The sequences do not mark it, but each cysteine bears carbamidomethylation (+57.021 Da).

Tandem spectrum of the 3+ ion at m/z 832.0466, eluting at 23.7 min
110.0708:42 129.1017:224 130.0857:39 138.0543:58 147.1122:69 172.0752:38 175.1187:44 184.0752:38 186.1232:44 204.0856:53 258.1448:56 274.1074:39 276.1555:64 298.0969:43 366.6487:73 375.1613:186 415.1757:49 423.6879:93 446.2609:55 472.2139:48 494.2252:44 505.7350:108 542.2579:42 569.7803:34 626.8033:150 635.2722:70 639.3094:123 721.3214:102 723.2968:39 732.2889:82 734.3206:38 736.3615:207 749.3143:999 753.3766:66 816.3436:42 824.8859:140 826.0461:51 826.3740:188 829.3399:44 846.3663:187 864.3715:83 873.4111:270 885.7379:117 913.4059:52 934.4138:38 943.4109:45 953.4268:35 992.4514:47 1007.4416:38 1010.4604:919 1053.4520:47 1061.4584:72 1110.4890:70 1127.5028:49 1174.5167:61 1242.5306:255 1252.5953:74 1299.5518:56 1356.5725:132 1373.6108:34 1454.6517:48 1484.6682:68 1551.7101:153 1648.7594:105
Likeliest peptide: GRFCNNPPPSDGGKPCSGYGLEK (0.99)
Modified residues: only the fixed ones | Chemical formula: C105H160N32O35S2 | Theoretical neutral mass: 2493.1165 Da | Error: +0.6 ppm | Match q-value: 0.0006 | Protein match: Female cement gland secreted 2 (A0A649ZU97) | Position in protein: 731-753 | Stretches of unproven order: G1-N5, S17-Y19
Peak identities:
  147.1122 y1
  276.1555 y2
  446.2609 y4
  753.3766 y7
  913.4059 y8
  1010.4604 y9
  505.7350 y9^2
  569.7803 y10^2
  1252.5953 y12
  626.8033 y12^2
  1454.6517 y14
  1551.7101 y15
  1648.7594 y16
  824.8859 y16^2
  873.4111 y17^2
  635.2722 b5
  749.3143 b6
  375.1613 b6^2
  846.3663 b7
  423.6879 b7^2
  943.4109 b8
  472.2139 b8^2
  1127.5028 b10
  1242.5306 b11
  1299.5518 b12
  1356.5725 b13
  1484.6682 b14
  1053.4520 b20^2
  1174.5167 b22^2
  129.1017 y1-18
  130.0857 y1-17
  258.1448 y2-18
  992.4514 y9-18
  732.2889 b6-17
  366.6487 b6-17^2
  829.3399 b7-17
  415.1757 b7-17^2
  734.3206 b14-17^2
  721.3214 a6
  826.0461 precursor-18^3
  826.3740 precursor-17^3
  186.1232 GK internal
  494.2252 PPPSD internal
  542.2579 PSDGGK internal

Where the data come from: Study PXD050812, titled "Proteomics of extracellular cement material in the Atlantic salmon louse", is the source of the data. Derived from Lepeophtheirus salmonis. Sample details: material: cement (egg string material); time: adult female; extract: SDS-PAGE gel band at 100 kDa. Proteolysis: trypsin. Acquired on Orbitrap Eclipse with HCD.